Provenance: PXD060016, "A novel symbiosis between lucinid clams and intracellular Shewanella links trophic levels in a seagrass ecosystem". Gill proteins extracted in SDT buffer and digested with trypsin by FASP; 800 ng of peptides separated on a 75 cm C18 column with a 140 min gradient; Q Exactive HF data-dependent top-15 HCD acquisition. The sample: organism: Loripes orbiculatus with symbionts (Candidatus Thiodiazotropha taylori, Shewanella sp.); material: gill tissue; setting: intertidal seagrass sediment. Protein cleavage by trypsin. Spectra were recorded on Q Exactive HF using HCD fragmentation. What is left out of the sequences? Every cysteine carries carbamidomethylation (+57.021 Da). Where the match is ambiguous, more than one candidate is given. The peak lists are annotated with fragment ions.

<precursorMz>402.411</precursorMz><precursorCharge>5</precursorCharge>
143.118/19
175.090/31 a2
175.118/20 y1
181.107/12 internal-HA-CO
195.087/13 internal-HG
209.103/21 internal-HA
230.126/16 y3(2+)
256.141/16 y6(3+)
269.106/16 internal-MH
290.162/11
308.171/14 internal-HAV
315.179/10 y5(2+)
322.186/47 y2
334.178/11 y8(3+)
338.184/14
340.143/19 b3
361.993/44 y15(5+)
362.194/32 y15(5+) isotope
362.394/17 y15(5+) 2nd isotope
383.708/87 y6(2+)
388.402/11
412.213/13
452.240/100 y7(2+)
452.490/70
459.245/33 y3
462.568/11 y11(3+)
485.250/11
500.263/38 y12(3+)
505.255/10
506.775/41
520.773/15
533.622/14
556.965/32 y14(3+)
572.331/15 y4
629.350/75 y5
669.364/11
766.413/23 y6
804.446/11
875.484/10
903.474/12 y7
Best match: AMHAVLDRNPHHGIHFR - 99%
Modified residues: none
Chemical formula: C88H134N32O21S
Share of listed intensity explained: 75%
Bonds covered: 12 of 16
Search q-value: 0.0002
Order taken from the database: A1-M2, A4-V5, D7-N9